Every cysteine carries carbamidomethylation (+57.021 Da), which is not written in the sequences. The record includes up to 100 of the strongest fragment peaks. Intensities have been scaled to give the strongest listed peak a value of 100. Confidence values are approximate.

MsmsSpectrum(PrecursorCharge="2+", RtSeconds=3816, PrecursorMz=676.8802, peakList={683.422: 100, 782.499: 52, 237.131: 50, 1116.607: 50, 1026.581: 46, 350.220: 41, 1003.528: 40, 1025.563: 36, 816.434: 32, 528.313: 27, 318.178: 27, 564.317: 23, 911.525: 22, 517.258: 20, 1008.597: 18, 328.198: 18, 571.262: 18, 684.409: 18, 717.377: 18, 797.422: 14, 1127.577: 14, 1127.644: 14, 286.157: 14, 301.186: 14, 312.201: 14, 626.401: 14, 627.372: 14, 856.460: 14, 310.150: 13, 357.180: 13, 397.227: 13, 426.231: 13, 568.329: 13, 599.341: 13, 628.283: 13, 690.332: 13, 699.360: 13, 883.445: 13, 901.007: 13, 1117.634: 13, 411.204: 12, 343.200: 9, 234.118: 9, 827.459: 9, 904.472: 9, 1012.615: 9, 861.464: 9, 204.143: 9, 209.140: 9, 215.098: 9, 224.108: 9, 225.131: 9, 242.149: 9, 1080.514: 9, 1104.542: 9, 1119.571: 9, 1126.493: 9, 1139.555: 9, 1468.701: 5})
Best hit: VHLFAWAPIGNK - 99%
Modified residues: none | Chemical formula: C66H97N17O14 | Explained intensity: 26% | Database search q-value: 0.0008 | Order not fixed by the main ion series: V1-H2, P8-I9, G10-K12
Peak assignments: 209.140 is a2, 237.131 is b2, 318.178 is y3, 350.220 is b3, 528.313 is y5, 568.329 is b5, 599.341 is y6, 856.460 is y8, 904.472 is b8-H2O, 1003.528 is y9, 1116.607 is y10

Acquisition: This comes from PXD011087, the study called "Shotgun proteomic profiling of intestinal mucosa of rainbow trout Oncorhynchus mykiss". Sample: Oncorhynchus mykiss. The peptides come from proteins digested with trypsin. Instrument of acquisition: TripleTOF 5600.